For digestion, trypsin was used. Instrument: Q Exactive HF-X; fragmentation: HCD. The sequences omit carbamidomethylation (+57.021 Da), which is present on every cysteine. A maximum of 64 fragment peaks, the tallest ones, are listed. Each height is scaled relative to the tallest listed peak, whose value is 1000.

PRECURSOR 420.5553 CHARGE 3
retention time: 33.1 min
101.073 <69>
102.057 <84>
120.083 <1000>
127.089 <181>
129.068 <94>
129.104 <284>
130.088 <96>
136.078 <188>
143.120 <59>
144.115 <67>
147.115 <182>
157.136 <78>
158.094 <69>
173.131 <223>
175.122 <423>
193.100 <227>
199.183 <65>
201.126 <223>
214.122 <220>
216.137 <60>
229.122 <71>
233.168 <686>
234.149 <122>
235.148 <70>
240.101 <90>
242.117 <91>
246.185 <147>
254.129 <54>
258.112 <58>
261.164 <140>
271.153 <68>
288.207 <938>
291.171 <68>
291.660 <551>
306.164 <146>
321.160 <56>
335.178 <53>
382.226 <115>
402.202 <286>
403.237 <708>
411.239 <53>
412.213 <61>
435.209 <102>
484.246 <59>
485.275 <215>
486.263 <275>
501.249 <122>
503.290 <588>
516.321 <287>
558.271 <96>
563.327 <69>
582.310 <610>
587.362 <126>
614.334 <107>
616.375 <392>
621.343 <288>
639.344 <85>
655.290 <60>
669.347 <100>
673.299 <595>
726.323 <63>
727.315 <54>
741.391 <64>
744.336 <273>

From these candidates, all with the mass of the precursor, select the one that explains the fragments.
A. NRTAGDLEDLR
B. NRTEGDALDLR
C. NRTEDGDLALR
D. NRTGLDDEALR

B = NRTEGDALDLR. Matched b and y ions by option: 5 for A, 10 for B, 7 for C and 4 for D.

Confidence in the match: firm, 99%
Fragment annotation: 102.057 is immonium E, 158.094 is y1-17, 175.122 is y1, 254.129 is b2-17, 271.153 is b2, 288.207 is y2, 403.237 is y3, 501.249 is b4, 516.321 is y4, 558.271 is b5, 587.362 is y5, 655.290 is b6-18, 673.299 is b6, 726.323 is b7-18, 727.315 is b7-17, 744.336 is b7